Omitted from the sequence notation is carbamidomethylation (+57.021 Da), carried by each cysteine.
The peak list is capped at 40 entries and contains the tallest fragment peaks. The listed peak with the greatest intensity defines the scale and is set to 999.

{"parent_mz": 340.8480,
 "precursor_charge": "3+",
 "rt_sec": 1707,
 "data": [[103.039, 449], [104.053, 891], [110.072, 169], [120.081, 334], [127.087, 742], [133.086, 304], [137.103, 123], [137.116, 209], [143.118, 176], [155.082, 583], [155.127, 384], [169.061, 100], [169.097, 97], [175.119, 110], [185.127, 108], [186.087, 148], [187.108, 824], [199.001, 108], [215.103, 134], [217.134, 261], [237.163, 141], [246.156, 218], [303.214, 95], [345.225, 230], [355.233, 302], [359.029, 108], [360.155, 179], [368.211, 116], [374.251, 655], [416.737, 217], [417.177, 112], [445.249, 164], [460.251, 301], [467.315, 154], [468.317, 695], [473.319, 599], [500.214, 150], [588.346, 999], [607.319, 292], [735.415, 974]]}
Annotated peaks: {"303.21": "y2", "374.25": "y3", "473.32": "y4", "237.16": "y4++", "588.35": "y5", "735.42": "y6", "368.21": "y6++", "416.74": "y7++", "445.25": "y8++", "127.09": "internal-GP-CO", "155.08": "internal-GP", "187.11": "internal-DV-CO", "215.10": "internal-DV", "360.16": "internal-PFD", "417.18": "internal-GPFD", "104.05": "imm(M)", "120.08": "imm(F)"}
Peptide matches: {"MGPFDVARK": "high, 99%"}
Modified residues: none
Elemental formula: C45H73N13O12S
Monoisotopic mass: 1019.5222 Da
Mass error: -0.1 ppm
Protein: Replication factor C subunit 1 (RFC1, P35251)
Residues: 846-854
Taxon: Homo sapiens
Observed mass: 1019.522 Da

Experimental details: The sample was taken from Homo sapiens. Experimental condition: strain: HEK293; material: cells; extract: total proteome; method: SILAC labelling; fraction: 04. The protease used was trypsin. The fragments were produced by HCD.